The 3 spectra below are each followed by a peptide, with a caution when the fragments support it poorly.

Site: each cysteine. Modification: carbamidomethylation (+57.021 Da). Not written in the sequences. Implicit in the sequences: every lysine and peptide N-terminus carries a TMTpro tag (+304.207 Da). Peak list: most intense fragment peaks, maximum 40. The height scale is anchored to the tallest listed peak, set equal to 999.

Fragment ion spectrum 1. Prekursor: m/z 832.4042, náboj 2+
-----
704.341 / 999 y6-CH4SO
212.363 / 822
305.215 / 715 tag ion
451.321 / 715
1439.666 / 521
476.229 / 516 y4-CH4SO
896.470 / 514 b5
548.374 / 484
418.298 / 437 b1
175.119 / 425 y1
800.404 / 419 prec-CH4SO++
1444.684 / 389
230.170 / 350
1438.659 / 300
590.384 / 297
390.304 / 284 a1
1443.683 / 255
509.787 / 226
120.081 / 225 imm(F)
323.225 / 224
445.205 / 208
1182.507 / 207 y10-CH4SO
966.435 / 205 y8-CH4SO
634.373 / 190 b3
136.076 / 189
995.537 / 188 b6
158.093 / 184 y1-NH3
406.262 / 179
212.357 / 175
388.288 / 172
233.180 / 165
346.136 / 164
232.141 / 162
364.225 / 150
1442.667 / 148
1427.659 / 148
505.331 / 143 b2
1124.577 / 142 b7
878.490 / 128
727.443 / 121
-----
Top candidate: LSEFDVEM[Oxidation]SMR
Probability correct: 0.65
Competing matches: LSEFDVEMSM[Oxidation]R (prob. 0.30)
The peaks do not settle the modification site.
Observed mass: 1662.794 Da

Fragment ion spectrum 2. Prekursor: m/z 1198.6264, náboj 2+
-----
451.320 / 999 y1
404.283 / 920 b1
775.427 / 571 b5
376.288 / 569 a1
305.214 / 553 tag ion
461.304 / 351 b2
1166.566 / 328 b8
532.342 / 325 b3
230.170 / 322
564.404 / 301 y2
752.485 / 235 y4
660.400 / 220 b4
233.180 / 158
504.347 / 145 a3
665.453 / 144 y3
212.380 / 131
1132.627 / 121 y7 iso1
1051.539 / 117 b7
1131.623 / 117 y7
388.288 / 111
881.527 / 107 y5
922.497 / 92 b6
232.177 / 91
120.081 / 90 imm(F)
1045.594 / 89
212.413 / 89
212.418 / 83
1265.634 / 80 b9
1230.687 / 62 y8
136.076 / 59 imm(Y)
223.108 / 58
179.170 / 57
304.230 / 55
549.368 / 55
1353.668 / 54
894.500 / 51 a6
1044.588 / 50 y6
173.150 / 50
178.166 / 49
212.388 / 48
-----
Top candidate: VGAQDFEDVSYESTLK
Probability correct: 0.99
Competing matches: nothing close
Matched intensity: 81%
Bond coverage: 15 of 15
Observed mass: 2395.238 Da
Residues whose order the peaks leave open: none

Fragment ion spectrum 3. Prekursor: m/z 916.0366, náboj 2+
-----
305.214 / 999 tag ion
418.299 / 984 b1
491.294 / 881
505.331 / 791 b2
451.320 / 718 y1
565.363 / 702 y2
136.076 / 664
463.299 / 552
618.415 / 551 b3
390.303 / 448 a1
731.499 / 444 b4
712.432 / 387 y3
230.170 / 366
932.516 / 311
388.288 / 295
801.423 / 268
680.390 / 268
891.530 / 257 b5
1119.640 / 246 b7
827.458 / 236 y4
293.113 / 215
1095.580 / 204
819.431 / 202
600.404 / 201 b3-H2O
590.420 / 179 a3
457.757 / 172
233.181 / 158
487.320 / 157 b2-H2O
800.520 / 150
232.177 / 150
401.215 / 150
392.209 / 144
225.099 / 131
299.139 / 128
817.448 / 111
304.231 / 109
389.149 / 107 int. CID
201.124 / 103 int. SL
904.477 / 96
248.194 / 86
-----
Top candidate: LSLLCIDFNK
Probability correct: 0.99
Competing matches: nothing close
Matched intensity: 56%
Bond coverage: 9 of 9
Observed mass: 1830.059 Da
Residues whose order the peaks leave open: none
Likely also present: WPGSSLYYEVEILSHDNK, 3+, precursor 915.82. Ions: 680.390: y3, 817.448: y4, 819.431: b5, 904.477: y5, 932.516: b6, 1095.580: b7

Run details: Sample source (organism): Rattus norvegicus. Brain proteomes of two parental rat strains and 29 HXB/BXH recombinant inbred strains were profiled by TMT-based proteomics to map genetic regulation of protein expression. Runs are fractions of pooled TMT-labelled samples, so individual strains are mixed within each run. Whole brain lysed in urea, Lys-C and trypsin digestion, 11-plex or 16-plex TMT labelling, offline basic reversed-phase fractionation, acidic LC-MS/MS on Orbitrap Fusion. The peptides come from proteins digested with trypsin. Instrument: Orbitrap Fusion; fragmentation: HCD.